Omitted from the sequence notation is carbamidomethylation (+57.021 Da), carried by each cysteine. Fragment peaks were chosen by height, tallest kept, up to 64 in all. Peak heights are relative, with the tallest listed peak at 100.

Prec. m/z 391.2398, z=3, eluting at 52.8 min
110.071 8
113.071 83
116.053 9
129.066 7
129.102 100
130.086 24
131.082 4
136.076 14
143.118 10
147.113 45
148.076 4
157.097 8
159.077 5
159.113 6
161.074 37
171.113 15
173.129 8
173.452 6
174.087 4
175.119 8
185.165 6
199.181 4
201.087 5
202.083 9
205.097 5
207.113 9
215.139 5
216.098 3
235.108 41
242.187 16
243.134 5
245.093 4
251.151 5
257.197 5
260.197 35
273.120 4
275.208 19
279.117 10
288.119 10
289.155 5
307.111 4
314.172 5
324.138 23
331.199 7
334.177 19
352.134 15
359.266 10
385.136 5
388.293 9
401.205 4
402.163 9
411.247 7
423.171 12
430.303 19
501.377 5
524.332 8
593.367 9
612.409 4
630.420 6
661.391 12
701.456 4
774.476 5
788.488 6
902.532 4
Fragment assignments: {"147.113": "y1 +K", "275.208": "y2 +K", "388.293": "y3 +I", "501.377": "y4 +I", "630.420": "y5 +E", "701.456": "y6 +A", "788.488": "y7 +S", "902.532": "y8 +N", "171.113": "b2 +LG", "129.102": "y1-H2O", "130.086": "y1-NH3", "257.197": "y2-H2O", "612.409": "y5-H2O", "143.118": "a2", "242.187": "a3", "273.120": "int NSA", "288.119": "int SAE", "314.172": "int AEI", "401.205": "int SAEI", "402.163": "int NSAE"}
Interpretation: LGVNSAEIIKK - 0.99
Mods: none; Mass error: +0.3 ppm; Share of listed intensity explained: 37%; Cleavages seen: 9 of 10; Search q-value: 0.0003; From protein: Translation initiation factor IF-2 (infB, Q8R5Z1); Neutral mass: 1170.698 Da; Order taken from the database: L1-G2
Likely co-fragmented peptide: AGASIIHLHVR/3 at m/z 391.90, with b2 129.066, y1 175.119, y3 411.247, y4 524.332, y5 661.391, y6 774.476

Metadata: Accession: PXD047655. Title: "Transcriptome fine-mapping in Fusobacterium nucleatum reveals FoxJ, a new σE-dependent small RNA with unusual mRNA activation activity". Source species: Fusobacterium nucleatum subsp. nucleatum ATCC 23726. Recorded for this sample: strain: ATCC 23726; material: cells; genome: NZ_CP028109.1. The protease used was trypsin. MS2 spectra: HCD, acquired on Orbitrap Fusion.